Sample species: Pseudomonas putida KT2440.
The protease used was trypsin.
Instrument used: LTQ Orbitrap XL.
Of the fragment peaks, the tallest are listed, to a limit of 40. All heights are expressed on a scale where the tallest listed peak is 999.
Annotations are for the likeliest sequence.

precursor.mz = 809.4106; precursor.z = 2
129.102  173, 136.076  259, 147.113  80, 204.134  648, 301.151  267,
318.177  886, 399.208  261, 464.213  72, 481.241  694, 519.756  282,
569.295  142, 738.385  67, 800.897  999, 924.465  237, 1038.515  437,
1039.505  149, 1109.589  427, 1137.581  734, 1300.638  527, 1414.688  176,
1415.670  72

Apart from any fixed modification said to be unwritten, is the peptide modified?
Nope.

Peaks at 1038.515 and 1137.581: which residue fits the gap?
That is a gap of 99.066, so it matches valine (V) (residue mass 99.068).

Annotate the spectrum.
y(1) +K	147.113
y(2) +G	204.134
y(3) +N	318.177
y(4) +Y	481.241
b(3) +NQR	399.208
b(6) +PEL	738.385
b(7) +W	924.465
b(8) +N	1038.515
b(8)^2	519.756
b(9) +V	1137.581
b(9)^2	569.295
b(10) +Y	1300.638
b(11) +N	1414.688
y(1)-H2O	129.102
y(3)-NH3	301.151
y(4)-NH3	464.213
a(9)	1109.589
precursor-NH3^2	800.897
immonium Y	136.076

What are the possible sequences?
NQRPELWNVYNGK
Conf.: 99%
Close rivals: none in contention

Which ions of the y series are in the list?
y1, y2, y3 and y4.